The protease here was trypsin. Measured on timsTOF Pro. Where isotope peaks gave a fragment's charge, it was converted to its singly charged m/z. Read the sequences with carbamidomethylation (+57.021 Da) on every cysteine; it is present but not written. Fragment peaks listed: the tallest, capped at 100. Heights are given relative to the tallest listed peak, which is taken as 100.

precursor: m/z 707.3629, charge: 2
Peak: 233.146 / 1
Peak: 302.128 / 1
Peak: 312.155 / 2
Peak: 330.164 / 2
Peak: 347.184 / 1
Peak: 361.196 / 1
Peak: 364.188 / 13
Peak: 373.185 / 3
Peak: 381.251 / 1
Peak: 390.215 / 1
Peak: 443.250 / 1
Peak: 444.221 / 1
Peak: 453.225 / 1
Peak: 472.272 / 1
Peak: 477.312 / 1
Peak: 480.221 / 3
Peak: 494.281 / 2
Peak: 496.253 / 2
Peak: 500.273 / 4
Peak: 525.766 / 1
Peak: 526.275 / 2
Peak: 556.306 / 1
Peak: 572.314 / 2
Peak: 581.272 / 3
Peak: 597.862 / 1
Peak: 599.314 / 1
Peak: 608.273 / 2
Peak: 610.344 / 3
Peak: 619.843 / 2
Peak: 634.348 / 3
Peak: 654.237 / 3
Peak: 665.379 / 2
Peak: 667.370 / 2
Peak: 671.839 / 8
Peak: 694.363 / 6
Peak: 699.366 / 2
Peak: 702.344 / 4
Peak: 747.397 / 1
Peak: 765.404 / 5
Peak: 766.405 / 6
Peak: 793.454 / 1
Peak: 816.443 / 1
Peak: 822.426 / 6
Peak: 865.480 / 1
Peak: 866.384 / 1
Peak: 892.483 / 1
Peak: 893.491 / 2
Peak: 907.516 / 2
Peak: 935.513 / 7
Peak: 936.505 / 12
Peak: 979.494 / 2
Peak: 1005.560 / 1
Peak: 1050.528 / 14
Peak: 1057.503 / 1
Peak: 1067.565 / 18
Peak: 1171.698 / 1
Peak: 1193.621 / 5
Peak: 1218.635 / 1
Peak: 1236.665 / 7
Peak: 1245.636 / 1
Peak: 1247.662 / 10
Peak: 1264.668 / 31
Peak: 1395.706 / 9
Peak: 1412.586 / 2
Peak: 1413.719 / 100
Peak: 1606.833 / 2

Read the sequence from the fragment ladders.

Given a precursor m/z of 707.3629 and a charge of 2+, the neutral mass equals 1412.711 Da.

b-ion series, N-terminus onward, starting at 1.007 (a proton):
b ion 373.185: +372.178 = tentatively W + W
b ion 444.221: +71.036 = A
b ion 581.272: +137.051 = H
b ion 694.363: +113.091 = L/I
b ion 765.404: +71.041 = A
b ion 822.426: +57.022 = G
b ion 935.513: +113.087 = L/I
b ion 1050.528: +115.015 = D
b ion 1264.668: +214.140 = a gap that fits L/I + T (order open)
Step from the last b ion to MH+ less water: 131.04 = M

So far the sequence reads <gap 372.178>AHLAGLD<gap 214.140>M, with masses in place of the unread parts. Leu and Ile weigh the same, so both are written L.

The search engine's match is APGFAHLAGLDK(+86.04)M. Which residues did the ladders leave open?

Gap 372.178 -> APGF (372.180)
Gap 214.140 -> K(+86.04) (214.132)
Calculated mass 1412.712 Da; observed 1412.711 Da.

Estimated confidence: high
What each peak is: y2 364.188, y11 1245.636, y12++ 671.839, b4 373.185, b5 444.221, b6 581.272, b7 694.363, b8 765.404, b9 822.426, b10 935.513, b11 1050.528, b11++ 525.766, b12 1264.668, y6-H2O 702.344, b8-H2O 747.397, b12-NH3 1247.662, a10 907.516, a12 1236.665, precursor 1413.719, int. LDK(+86.04) 443.250